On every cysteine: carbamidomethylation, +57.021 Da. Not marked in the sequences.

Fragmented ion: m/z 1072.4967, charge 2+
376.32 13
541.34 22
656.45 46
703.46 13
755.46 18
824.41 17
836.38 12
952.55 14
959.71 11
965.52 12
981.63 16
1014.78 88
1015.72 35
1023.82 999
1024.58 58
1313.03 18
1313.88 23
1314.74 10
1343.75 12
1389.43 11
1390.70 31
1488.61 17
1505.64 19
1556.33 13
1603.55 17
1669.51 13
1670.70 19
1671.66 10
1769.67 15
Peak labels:
376.32 y4
703.46 y7 +DLV
541.34 b5
656.45 b6 +D
1390.70 y13-H3PO4
1505.64 y14-H3PO4
824.41 b8-H3PO4
952.55 b9-H3PO4
1343.75 b12-H3PO4
1670.70 b15-H3PO4
1023.82 parent-H3PO4^2
1671.66 b15-H3PO4 iso1
Top candidate: IRGVDDVS[+79.9663]QEFDDLVAASK
Probability: 0.99
Modified residues: phosphorylation on S8; Backbone bonds with an ion: 4 of 18; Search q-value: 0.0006; Species: Arabidopsis thaliana; Stretches of unproven order: I1-D5, V7-D12, D13-V15, A16-K19

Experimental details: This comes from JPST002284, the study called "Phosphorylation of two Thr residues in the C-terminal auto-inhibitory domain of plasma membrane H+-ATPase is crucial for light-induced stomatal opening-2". The sample comes from Arabidopsis thaliana. Conditions of this sample: material: guard cell protoplasts; extract: phosphopeptide enrichment (HAMMOC titania). The proteins had been digested by trypsin. Data were collected on LTQ Orbitrap. MS2 resolution: low (0.5 m/z tolerance).